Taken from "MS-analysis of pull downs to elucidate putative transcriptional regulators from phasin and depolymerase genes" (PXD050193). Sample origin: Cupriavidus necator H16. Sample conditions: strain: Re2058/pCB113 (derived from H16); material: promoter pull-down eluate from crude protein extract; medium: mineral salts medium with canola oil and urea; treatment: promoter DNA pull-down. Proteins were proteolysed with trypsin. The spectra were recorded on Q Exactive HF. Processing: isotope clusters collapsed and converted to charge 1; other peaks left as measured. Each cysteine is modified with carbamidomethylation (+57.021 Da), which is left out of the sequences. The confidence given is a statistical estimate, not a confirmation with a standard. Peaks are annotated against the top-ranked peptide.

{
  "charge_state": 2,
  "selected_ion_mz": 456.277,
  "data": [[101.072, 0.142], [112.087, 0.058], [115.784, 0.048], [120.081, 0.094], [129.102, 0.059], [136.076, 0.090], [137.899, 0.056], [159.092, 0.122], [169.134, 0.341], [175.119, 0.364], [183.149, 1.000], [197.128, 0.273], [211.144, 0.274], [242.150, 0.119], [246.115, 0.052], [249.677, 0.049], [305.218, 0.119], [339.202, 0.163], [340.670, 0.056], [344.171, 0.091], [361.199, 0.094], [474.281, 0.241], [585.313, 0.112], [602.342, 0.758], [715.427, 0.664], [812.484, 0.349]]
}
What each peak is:
- 175.119: y1+ +R
- 361.199: y2+ +W
- 474.281: y3+ +L
- 602.342: y4+ +Q
- 715.427: y5+ +L
- 812.484: y6+ +P
- 197.128: b2+ +VP
- 344.171: y2-NH3+
- 585.313: y4-NH3+
- 169.134: a2+
- 183.149: internal PL-CO
- 211.144: internal PL
- 242.150: internal LQ
- 339.202: internal PLQ
- 101.072: immonium Q
- 112.087: immonium R-NH3
- 159.092: immonium W
Rank 1: VPLQLWR [0.99]
Mods: none
Molecular formula: C44H70N12O9
Calculated mass: 910.5389 Da
Matched intensity: 89%
Bond coverage: 6 of 6
From protein: Probable periplasmic serine endoprotease DegP-like (H16_A2560, Q0K8M8)
Position in protein: 355-361
Protein's organism: Cupriavidus necator
Order not fixed by the main ion series: none